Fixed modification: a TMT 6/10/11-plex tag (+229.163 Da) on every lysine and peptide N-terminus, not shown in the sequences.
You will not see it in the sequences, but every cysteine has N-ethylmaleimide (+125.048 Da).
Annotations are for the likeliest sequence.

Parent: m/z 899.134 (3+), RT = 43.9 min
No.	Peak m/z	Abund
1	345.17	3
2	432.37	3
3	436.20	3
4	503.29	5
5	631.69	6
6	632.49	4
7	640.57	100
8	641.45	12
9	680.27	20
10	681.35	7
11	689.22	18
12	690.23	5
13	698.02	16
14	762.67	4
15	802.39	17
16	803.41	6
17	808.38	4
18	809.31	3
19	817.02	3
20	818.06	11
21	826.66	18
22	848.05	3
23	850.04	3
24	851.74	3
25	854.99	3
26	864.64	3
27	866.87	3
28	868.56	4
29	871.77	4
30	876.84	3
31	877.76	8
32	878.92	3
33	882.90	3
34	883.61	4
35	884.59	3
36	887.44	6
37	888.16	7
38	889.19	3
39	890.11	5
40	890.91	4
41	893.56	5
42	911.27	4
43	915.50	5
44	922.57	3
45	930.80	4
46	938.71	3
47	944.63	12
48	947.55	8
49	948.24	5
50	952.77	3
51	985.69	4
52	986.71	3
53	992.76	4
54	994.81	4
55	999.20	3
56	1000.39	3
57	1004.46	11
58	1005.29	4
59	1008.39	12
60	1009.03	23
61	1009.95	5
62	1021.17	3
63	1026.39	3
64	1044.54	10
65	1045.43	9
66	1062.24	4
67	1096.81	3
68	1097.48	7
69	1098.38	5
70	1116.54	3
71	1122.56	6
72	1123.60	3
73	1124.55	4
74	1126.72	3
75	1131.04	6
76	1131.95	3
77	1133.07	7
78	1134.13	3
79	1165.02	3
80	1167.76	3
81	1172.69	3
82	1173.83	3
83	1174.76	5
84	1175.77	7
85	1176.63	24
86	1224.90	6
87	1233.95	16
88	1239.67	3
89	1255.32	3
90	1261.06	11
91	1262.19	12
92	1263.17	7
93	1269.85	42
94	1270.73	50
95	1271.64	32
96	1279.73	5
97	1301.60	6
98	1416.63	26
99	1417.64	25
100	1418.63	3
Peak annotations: 436.20 is y4 | 680.27 is y6 | 808.38 is y7 | 1279.73 is y9 | 640.57 is y9^2 | 698.02 is y10^2 | 826.66 is y12^2 | 947.55 is y14^2 | 1004.46 is y15^2 | 345.17 is b1 | 503.29 is b3 | 689.22 is b4 | 802.39 is b5 | 915.50 is b6 | 1044.54 is b7 | 1172.69 is b8 | 1301.60 is b9 | 1416.63 is b10 | 944.63 is b12^2 | 1008.39 is b13^2 | 1261.06 is b18^2 | 681.35 is y6 iso1 | 690.23 is b4 iso1 | 803.41 is b5 iso1 | 1417.64 is b10 iso1
Ranked matches:
#1 DSAWILEQEDKNQPFSSSR, probability 99%
Mods: only the fixed ones | Molecular formula: C112[13C]8H185N29[15N]2O39 | Matched intensity: 42% | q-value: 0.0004 | From protein: Poly(A) RNA polymerase, mitochondrial (Mtpap, Q9D0D3) | Protein positions: 507-525 | Protein's organism: Mus musculus

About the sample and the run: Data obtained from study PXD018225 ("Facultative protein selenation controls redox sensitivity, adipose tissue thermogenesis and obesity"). The sample was taken from Mus musculus. Tissue homogenized with TCEP and iodoacetamide or NEM alkylation, LysC/trypsin digestion, C18 SPE; nanoLC C18 180 min gradient, data-dependent MS/MS on Orbitrap (Fusion/Velos), some experiments with TMT SPS-MS3 quantitation. Digestion: trypsin. The measurements used LTQ Orbitrap Velos as the mass spectrometer and CID for fragmentation. Low-resolution MS/MS; allow 0.5 m/z on fragment masses.